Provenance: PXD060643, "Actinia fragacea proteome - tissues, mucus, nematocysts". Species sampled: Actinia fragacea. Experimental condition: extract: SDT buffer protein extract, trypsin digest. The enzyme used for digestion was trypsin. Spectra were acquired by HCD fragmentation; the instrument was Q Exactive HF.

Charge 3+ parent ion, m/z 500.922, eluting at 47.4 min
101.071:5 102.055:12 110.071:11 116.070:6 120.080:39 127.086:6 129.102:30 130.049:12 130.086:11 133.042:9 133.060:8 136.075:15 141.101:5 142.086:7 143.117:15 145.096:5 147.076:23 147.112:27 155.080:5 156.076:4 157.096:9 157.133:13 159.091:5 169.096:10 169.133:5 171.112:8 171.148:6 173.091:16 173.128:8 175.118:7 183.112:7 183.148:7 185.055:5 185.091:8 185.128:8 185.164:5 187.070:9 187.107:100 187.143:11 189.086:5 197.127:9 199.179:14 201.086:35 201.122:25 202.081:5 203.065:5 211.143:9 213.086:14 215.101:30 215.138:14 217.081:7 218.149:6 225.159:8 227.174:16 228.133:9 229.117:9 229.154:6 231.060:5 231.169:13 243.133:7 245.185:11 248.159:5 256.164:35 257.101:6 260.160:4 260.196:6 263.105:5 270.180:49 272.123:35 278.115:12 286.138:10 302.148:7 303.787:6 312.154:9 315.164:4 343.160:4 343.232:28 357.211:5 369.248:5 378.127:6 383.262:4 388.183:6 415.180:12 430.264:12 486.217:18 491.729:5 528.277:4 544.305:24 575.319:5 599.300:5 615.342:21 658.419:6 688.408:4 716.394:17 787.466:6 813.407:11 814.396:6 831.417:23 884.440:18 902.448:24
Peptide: DVAEAIADTANSPVK
Match confidence: confident
PTMs: none
Monoisotopic mass: 1499.7468 Da
Share of listed intensity explained: 42%
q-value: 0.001
Neutral mass: 1499.744 Da
Order taken from the database: D1-V2, P13-V14
Peaks accounted for: 187.107 is a2; 272.123 is internal-AEA; 256.164 is internal-AIA; 129.102 is y1-18; 215.101 is b2; 343.232 is y3; 147.112 is y1; 902.448 is y9; 544.305 is y5; 831.417 is y8; 615.342 is y6; 486.217 is b5; 884.440 is y9-18; 716.394 is y7; 415.180 is b4; 430.264 is y4; 102.055 is immonium E; 813.407 is y8-18; 130.086 is y1-17; 286.138 is b3; 814.396 is y8-17; 229.154 is y2-17; 599.300 is b6